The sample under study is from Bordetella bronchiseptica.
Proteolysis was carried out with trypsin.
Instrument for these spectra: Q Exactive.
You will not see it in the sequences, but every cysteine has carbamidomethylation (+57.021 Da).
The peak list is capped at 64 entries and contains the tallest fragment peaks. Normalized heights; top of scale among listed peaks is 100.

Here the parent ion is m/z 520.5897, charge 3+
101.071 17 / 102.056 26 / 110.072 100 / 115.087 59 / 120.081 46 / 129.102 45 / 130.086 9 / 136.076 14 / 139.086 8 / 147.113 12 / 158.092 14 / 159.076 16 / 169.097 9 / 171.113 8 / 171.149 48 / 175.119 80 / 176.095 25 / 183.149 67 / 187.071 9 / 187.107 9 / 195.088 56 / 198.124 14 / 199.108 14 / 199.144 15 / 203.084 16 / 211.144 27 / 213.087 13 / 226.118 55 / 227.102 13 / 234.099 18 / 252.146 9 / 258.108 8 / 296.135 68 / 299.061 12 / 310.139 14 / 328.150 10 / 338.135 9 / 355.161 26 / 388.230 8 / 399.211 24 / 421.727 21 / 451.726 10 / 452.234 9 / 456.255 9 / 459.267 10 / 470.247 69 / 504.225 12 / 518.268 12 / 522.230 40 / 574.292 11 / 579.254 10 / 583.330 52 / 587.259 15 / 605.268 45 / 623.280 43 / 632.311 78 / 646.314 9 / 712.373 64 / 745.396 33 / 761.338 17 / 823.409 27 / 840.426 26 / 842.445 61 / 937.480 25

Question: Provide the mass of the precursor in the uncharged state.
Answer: 1558.747 Da, i.e. (m/z − 1.00728) × 3.

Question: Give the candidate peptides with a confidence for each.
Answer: HGTPETPQELASHR (very high)

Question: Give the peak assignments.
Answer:
- 101.071: imm Q
- 102.056: imm E
- 110.072: imm H
- 158.092: y1-NH3
- 159.076: int GT
- 171.113: int TP-CO
- 175.119: y1
- 195.088: b2
- 198.124: int PQ-CO
- 199.108: int TP
- 226.118: int PQ
- 227.102: int PE
- 258.108: int QE
- 296.135: b3
- 310.139: int TPE-H2O
- 328.150: int TPE
- 355.161: int PQE
- 399.211: y3
- 452.234: y4-H2O
- 470.247: y4
- 504.225: b5-H2O
- 522.230: b5
- 583.330: y5
- 605.268: b6-H2O
- 623.280: b6
- 712.373: y6
- 823.409: y7-NH3
- 840.426: y7
- 937.480: y8
Apparently also in the isolation window: VVPLNSQQR, charge 2, m/z 520.80; its peaks: b2 199.144, y4 518.268, y5 632.311, y6 745.396, y7 842.445